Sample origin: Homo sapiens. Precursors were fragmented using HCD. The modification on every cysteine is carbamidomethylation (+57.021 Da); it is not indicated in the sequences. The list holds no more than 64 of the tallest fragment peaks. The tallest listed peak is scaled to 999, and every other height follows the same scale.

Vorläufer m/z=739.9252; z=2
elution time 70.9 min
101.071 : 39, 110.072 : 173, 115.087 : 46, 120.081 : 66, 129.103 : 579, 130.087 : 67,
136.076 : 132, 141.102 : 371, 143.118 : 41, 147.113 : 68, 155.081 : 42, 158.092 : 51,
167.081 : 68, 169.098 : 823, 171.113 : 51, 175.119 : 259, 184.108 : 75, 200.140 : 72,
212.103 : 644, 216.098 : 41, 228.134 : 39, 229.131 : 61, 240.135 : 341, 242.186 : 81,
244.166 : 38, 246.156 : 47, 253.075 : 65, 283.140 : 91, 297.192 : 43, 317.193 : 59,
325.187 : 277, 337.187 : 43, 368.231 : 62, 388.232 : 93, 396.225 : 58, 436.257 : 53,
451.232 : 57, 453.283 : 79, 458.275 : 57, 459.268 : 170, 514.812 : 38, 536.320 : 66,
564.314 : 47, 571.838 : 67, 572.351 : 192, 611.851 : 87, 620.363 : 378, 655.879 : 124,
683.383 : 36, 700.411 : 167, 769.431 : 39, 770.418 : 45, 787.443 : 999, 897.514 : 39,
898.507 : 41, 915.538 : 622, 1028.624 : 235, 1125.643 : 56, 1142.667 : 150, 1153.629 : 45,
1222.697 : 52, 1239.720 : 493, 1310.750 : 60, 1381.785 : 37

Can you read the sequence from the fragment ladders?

Converting the precursor at m/z 739.9252 (2+) to neutral mass gives 1477.836 Da.

Reading from the C-terminal end, the y series starts at water plus a proton (19.018):
y1 175.119: +156.101 = R
y2 246.156: +71.037 = A
y3 317.193: +71.037 = A
y4 388.232: +71.039 = A
y5 459.268: +71.036 = A
y6 572.351: +113.083 = L/I
y7 700.411: +128.060 = Q
y8 787.443: +87.032 = S
y9 915.538: +128.095 = K
y10 1028.624: +113.086 = L/I
y11 1142.667: +114.043 = N
y12 1239.720: +97.053 = P
y13 1310.750: +71.030 = A
y14 1381.785: +71.035 = A
The last y ion falls 97.06 short of MH+, which corresponds to P

b ions in order from the N-terminus, measured from a proton (1.007):
b2 169.098: +168.091 = possibly A + P
b3 240.135: +71.037 = A
b4 337.187: +97.052 = P
b5 451.232: +114.045 = N
b6 564.314: +113.082 = L/I

matched_peptide = PAAPNLKSQLAAAAR; calculated_mass = 1477.837 Da. Telling L from I takes more than these masses.

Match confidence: confident
Fragment matches: 101.07 [immonium Q], 141.10 [a(2)], 158.09 [y(1)-NH3], 169.10 [b(2)], 175.12 [y(1)], 184.11 [int(PN-CO)], 200.14 [int(NL-CO)], 212.10 [int(PN)], 216.10 [int(SQ)], 228.13 [int(NL)], 229.13 [y(2)-NH3], 240.14 [b(3)], 242.19 [int(LK)], 246.16 [y(2)], 283.14 [int(APN)], 317.19 [y(3)], 325.19 [int(PNL)], 337.19 [b(4)], 388.23 [y(4)], 396.23 [int(APNL)], 451.23 [b(5)], 453.28 [int(PNLK)], 458.28 [y(9)++], 459.27 [y(5)], 514.81 [y(10)++], 536.32 [a(6)], 564.31 [b(6)], 571.84 [y(11)++], 572.35 [y(6)], 611.85 [y(12)-NH3++], 620.36 [y(12)++], 655.88 [y(13)++], 683.38 [y(7)-NH3], 700.41 [y(7)], 769.43 [y(8)-H2O], 770.42 [y(8)-NH3], 787.44 [y(8)], 898.51 [y(9)-NH3], 915.54 [y(9)], 1028.62 [y(10)], 1125.64 [y(11)-NH3], 1142.67 [y(11)], 1222.70 [y(12)-NH3], 1239.72 [y(12)], 1310.75 [y(13)], 1381.79 [y(14)]